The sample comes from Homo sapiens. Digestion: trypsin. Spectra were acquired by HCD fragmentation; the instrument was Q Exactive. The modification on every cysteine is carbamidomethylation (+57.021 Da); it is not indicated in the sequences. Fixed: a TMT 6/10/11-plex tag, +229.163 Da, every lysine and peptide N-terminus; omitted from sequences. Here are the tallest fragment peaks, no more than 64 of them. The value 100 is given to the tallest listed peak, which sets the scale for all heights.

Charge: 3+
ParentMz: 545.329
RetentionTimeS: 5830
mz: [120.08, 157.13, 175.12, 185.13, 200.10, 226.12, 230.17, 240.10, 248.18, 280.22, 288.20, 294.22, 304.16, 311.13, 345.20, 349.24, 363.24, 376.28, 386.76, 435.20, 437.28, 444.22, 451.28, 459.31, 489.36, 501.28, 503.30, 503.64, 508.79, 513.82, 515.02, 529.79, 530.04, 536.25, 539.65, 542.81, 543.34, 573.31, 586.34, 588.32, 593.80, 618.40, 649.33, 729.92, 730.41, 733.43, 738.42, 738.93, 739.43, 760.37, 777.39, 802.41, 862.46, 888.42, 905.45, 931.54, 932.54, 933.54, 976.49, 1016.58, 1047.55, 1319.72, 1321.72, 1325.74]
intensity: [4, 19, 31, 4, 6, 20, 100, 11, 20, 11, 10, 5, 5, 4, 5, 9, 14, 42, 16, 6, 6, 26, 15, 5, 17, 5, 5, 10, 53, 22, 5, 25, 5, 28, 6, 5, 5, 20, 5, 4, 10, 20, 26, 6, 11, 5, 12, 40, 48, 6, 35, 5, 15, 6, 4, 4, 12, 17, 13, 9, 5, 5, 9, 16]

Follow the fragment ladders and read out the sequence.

With m/z 545.329 and charge 3+, the precursor has a neutral mass of 1632.965 Da.

y series, read from the C-terminus, starting from water plus a proton (19.018):
y1 376.28: +357.26 = K(+229.16)
y2 489.36: +113.08 = L/I
y3 618.40: +129.04 = E
y4 733.43: +115.03 = D
y5 862.46: +129.03 = E
y7 1047.55: +185.09 = a gap, perhaps A + N, or G + Q
From the last y ion to the whole peptide (MH+): 586.42 = K(+229.16) with the terminal +229.16

Partial sequence: K{185.09}EDELK. Read L as L or I.

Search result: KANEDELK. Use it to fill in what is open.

185.09: AN, 185.080 by calculation
The peptide's calculated mass is 1632.966 Da.

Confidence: 0.99
Peak labels: 376.28 y1; 489.36 y2; 618.40 y3; 733.43 y4; 862.46 y5; 1047.55 y7; 294.22 b1²⁺; 386.76 b3²⁺; 451.28 b4²⁺; 1016.58 b5; 508.79 b5²⁺; 573.31 b6²⁺; 539.65 p-NH3³⁺; 230.17 cleaved tag